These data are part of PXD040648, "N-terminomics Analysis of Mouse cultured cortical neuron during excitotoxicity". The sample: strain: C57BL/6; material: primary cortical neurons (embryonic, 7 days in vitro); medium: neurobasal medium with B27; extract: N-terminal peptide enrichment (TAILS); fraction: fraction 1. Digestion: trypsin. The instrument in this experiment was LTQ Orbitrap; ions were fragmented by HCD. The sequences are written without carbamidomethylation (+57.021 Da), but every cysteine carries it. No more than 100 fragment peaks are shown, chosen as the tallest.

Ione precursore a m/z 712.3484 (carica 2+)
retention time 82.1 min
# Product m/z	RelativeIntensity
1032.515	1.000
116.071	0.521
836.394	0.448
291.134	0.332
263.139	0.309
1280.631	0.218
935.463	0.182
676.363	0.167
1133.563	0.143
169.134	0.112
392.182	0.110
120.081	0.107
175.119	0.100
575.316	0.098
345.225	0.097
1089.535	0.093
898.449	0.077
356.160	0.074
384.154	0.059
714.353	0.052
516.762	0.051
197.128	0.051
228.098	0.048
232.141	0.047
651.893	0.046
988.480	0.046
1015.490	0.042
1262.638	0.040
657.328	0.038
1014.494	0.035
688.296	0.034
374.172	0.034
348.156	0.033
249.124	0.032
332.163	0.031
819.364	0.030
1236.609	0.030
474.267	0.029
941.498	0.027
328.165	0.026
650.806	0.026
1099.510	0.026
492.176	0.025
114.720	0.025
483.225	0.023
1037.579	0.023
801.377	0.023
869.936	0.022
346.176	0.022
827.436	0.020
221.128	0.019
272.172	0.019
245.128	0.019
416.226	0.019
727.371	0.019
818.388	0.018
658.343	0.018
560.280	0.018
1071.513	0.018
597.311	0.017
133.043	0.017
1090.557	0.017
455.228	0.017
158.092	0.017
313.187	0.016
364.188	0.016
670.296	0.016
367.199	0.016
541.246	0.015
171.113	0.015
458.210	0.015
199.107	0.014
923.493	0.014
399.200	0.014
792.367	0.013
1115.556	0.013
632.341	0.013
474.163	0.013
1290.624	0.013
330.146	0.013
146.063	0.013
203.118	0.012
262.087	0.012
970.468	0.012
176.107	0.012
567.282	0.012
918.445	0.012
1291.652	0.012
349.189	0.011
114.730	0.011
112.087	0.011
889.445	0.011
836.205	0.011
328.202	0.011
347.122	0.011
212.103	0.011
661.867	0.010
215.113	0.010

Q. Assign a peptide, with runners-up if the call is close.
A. [+28.0313]-DFTPVCTTELGR
Assignment confidence: 90%

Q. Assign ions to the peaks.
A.
112.087: immonium R-NH3
116.071: a1
120.081: immonium F
133.043: immonium C(cam)
158.092: y1-NH3
169.134: internal PV-CO
171.113: internal LG
175.119: y1
197.128: internal PV
199.107: internal TP
215.113: y2-NH3
221.128: internal FT-CO
232.141: y2
249.124: internal FT
262.087: internal CT
263.139: a2
291.134: b2
328.165: internal FTP-H2O
328.202: y3-NH3
345.225: y3
346.176: internal FTP
364.188: a3
374.172: b3-H2O
392.182: b3
458.210: internal TPVC
474.267: y4
492.176: internal CTTE
516.762: y9^2
567.282: y10^2
575.316: y5
676.363: y6
688.296: internal PVCTTE
818.388: y7-H2O
819.364: y7-NH3
836.394: y7
935.463: y8
1015.490: y9-NH3
1032.515: y9
1115.556: y10-H2O
1133.563: y10
1280.631: y11

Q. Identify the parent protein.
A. Peroxiredoxin-6 (Prdx6, O08709), residues 42 to 53; it is shared, with other genes numbering 1.

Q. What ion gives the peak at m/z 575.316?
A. The peak at m/z 575.316 comes from y5, that is, the last 5 residues (TELGR), charge 1+.

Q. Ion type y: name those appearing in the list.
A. y1, y2, y3, y4, y5, y6, y7, y8, y9, y10 and y11.

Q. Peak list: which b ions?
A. b2 and b3.